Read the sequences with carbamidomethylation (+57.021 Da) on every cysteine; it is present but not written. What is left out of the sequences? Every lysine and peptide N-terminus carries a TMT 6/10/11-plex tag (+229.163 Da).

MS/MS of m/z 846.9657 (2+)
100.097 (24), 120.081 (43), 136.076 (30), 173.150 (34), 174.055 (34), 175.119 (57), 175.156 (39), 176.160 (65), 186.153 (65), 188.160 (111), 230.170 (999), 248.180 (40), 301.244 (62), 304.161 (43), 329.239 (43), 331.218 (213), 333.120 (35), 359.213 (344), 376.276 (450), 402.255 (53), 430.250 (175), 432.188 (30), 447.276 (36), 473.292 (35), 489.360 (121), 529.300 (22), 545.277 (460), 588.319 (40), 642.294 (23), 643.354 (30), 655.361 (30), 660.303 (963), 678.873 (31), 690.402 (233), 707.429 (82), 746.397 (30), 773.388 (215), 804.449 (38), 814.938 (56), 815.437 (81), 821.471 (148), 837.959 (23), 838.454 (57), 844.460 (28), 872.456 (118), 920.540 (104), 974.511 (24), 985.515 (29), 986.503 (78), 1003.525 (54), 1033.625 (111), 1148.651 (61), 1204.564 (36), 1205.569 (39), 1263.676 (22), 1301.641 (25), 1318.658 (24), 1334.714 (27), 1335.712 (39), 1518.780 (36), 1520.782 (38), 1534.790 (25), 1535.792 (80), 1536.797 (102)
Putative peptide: EADDIVNW(+31.99)LK
Estimated confidence: 0.90
Elemental formula: C70[13C]8H123N15[15N]2O24; Theoretical neutral mass: 1691.9136 Da; Precursor mass error: +1.9 ppm; Intensity explained: 78%; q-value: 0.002; Species: Mus musculus; Neutral mass: 1691.917 Da; Order taken from the database: none
Peaks accounted for: 230.170 (cleaved tag) | 331.218 (a1) | 333.120 (internal-NW(+31.99)) | 359.213 (b1) | 376.276 (y1) | 402.255 (a2) | 430.250 (b2) | 432.188 (internal-VNW(+31.99)) | 489.360 (y2) | 545.277 (b3) | 642.294 (b4-H2O) | 660.303 (b4) | 690.402 (y3-NH3) | 707.429 (y3) | 773.388 (b5) | 804.449 (y4-NH3) | 821.471 (y4) | 837.959 (prec-H2O^2) | 838.454 (prec-NH3^2) | 844.460 (a6) | 872.456 (b6) | 920.540 (y5) | 986.503 (b7) | 1033.625 (y6) | 1148.651 (y7) | 1204.564 (b8) | 1205.569 (b8 13C) | 1263.676 (y8) | 1334.714 (y9) | 1335.712 (y9 13C)

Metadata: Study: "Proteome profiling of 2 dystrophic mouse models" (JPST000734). Organism: Mus musculus. Sample conditions: strain: C57BL/6 background; material: tibialis anterior muscle; health: mixed: healthy and Duchenne muscular dystrophy models; time: 16 weeks of age; multiplexed genotypes: wild type, mdx, mdx52 (3 mice each); fraction: IEF fraction 16. Protease used: trypsin. Tandem mass spectra were obtained on Q Exactive by means of HCD fragmentation.